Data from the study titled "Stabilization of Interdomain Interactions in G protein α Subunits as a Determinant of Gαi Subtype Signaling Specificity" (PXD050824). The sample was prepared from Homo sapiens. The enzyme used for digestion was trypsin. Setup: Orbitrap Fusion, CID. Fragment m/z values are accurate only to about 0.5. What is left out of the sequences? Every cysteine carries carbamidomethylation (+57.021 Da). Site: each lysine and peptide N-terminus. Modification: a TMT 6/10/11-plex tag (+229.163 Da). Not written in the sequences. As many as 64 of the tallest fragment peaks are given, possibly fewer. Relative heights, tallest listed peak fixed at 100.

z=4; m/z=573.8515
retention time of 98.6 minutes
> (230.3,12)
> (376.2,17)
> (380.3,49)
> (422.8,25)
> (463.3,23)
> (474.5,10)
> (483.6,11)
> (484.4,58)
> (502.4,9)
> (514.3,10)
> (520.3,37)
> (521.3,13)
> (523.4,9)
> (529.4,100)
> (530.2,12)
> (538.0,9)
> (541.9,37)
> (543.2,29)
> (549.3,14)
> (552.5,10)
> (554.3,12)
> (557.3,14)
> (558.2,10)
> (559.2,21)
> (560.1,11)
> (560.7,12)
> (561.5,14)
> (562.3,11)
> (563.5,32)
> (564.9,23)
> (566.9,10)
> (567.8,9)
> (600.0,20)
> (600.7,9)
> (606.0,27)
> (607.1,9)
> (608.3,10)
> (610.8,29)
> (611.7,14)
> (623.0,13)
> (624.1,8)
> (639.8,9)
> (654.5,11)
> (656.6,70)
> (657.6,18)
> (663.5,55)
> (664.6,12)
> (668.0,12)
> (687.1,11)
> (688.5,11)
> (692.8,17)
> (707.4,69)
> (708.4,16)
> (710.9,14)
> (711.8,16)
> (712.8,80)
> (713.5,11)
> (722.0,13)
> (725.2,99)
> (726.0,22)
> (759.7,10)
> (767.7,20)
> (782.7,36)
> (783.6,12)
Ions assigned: 376.2 = y1, 463.3 = y2, 707.4 = y4, 767.7 = y11^2, 380.3 = b3^2, 600.0 = b7^2, 656.6 = b8^2, 725.2 = b9^2, 529.4 = b10^3, 708.4 = y4 M+1
Likeliest peptide: GKDQVVILHHMLSK
Est. probability: 95%
Alternatives: none in contention
Formula: C95[13C]12H181N24[15N]3O25S
Calculated monoisotopic mass: 2291.3756 Da
Explained intensity: 33%
Backbone bonds with an ion: 7 of 13
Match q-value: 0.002
Organism: Homo sapiens
Precursor neutral mass: 2291.377 Da